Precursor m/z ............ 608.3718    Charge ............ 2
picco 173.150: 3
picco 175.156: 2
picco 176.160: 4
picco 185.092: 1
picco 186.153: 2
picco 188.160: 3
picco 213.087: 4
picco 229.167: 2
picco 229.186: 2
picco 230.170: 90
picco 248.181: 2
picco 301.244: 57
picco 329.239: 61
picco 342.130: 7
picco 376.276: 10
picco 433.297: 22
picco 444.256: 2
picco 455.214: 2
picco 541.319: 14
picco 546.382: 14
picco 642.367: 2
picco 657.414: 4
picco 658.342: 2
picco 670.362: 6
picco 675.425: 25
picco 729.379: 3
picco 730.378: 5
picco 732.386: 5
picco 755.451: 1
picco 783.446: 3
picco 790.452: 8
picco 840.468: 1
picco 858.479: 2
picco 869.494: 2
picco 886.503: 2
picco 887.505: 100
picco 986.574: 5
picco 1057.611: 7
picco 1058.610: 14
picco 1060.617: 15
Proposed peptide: [+229.1629]-VPDELGK[+229.1629], probability 99%
Mods: a TMT 6/10/11-plex tag on the N-terminus and a TMT 6/10/11-plex tag on K7; Molecular formula: C49[13C]8H96N10[15N]2O16; Theoretical neutral mass: 1214.7276 Da; Share of listed intensity explained: 85%; Backbone bonds with an ion: 6 of 6; From protein: GM01152p (Dmel\CG3040, Q9W3T9); Position in protein: 53-59; Taxon: Drosophila melanogaster
Labelled peaks: y1+ = 376.276, y2+ = 433.297, y3+ = 546.382, y4+ = 675.425, y5+ = 790.452, y6+ = 887.505, y6++ = 444.256, b1+ = 329.239, b3+ = 541.319, b4+ = 670.362, b5+ = 783.446, b6+ = 840.468, y4-H2O+ = 657.414, y6-H2O+ = 869.494, a1+ = 301.244, a4+ = 642.367, a5+ = 755.451, internal-PD-CO = 185.092, internal-PD = 213.087, internal-PDE = 342.130, internal-PDEL = 455.214, whole tag = 230.170

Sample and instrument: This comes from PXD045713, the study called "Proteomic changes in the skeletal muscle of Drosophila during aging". The biological source of the sample is Drosophila melanogaster. Conditions of this sample: run type: fraction series; strain: w1118; material: thorax (skeletal muscle), male; mixed conditions: age 1 week and 8 weeks; fraction: 14. Protein digestion was performed with trypsin. Fragmentation by HCD; spectra measured on Orbitrap Fusion.